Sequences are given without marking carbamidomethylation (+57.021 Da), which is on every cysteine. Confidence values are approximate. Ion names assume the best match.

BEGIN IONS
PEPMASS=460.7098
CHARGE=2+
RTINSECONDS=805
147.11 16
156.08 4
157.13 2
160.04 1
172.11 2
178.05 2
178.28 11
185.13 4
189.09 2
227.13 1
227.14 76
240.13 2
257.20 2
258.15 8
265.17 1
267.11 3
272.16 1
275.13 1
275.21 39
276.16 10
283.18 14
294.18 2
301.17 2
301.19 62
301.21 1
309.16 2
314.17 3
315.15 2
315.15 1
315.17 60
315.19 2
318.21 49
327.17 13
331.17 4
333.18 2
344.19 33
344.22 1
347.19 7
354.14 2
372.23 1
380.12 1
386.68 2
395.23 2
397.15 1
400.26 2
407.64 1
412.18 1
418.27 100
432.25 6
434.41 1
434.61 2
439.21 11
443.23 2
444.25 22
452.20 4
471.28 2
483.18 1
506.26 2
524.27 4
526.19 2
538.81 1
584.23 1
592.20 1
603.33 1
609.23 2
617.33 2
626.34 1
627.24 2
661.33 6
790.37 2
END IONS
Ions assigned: 147.11 (y1), 294.18 (y2), 331.17 (y5^2), 386.68 (y6-18^2), 395.23 (y3), 397.15 (b3), 452.20 (precursor-17^2), 506.26 (y4-18), 524.27 (y4), 526.19 (b4), 609.23 (b5-18), 627.24 (b5), 661.33 (y5), 790.37 (y6)
Suggested sequence: (carb)-SEHETFK
P(correct): 30%
Other possibilities: none
Observed mass: 919.405 Da

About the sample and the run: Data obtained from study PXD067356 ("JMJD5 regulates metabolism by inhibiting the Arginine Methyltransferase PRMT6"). The study's record names Homo sapiens and Mus musculus. Sample details: genotype: JMJD5 wild type. Protease for the digest: trypsin. These are HCD spectra acquired on Orbitrap Fusion Lumos.